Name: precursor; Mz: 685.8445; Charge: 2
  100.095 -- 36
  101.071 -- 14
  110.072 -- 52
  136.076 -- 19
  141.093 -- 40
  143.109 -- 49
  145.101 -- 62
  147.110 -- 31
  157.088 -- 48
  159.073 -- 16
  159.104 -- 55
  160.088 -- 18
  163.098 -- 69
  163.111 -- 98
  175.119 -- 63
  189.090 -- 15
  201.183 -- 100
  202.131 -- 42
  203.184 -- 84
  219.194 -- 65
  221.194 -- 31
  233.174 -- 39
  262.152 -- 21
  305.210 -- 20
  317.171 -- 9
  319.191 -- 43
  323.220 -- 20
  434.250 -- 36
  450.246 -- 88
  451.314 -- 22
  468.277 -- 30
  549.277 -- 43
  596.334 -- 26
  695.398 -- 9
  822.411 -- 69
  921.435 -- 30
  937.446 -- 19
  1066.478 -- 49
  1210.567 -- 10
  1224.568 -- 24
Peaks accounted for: y3 (450.246) | y7 (822.411) | y1 (175.119) | b2 (549.277) | b1 (434.250) | b6 (921.435) | tag ion (305.210) | y8 (937.446) | Q immonium (101.071)
Call: (+304.21)-EDGSLDFQR - 95%
Formula: C51[13C]7H91N16[15N]O21
Theoretical neutral mass: 1369.6781 Da
Intensity explained: 24%
Backbone bonds with an ion: 4 of 8
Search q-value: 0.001
Neutral mass: 1369.674 Da
Order not fixed by the main ion series: G3-D6, F7-Q8

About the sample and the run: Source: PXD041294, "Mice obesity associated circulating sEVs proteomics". Conditions of this sample: organism: Mus musculus; strain: C57BL/6; material: circulating small extracellular vesicles from blood; extract: ultracentrifugation-purified small extracellular vesicles, tryptic peptides; diet: control diet and high fat diet samples mixed (iTRAQ). The proteins were cleaved with trypsin. Acquisition instrument: Q Exactive.